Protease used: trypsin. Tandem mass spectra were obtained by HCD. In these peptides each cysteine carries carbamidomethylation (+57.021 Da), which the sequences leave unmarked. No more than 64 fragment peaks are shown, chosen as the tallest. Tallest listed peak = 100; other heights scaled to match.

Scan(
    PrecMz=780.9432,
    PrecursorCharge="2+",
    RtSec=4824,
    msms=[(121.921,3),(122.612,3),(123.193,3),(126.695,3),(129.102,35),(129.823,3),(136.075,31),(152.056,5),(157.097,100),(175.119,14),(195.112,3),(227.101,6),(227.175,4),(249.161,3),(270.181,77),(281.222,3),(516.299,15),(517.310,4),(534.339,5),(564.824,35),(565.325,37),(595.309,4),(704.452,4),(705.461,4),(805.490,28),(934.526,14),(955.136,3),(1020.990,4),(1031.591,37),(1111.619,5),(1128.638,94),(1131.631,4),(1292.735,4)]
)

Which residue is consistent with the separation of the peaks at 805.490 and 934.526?
The gap amounts to 129.036; the matching residue is glutamate (E) at residue mass 129.043.

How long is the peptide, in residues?
Residues: 13.

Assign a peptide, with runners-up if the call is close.
(carb)-LLYPPETGLFLVR (0.99)

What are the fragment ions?
157.097,b1
1128.638,y10
270.181,b2
565.325,y10 2+ M+1
1031.591,y9
129.102,a1
564.824,y10 2+
136.075,imm(Y)
805.490,y7
516.299,y9 2+
934.526,y8
175.119,y1
227.101,int. PE
1111.619,y10-NH3
534.339,y4
704.452,y6
595.309,int. PPETGL
517.310,y4-NH3
195.112,int. PP

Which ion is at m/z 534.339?
m/z 534.339 = y4; the last 4 residues (FLVR), charge 1+.

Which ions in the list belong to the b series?
b1 and b2.

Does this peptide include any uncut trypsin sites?
Zero.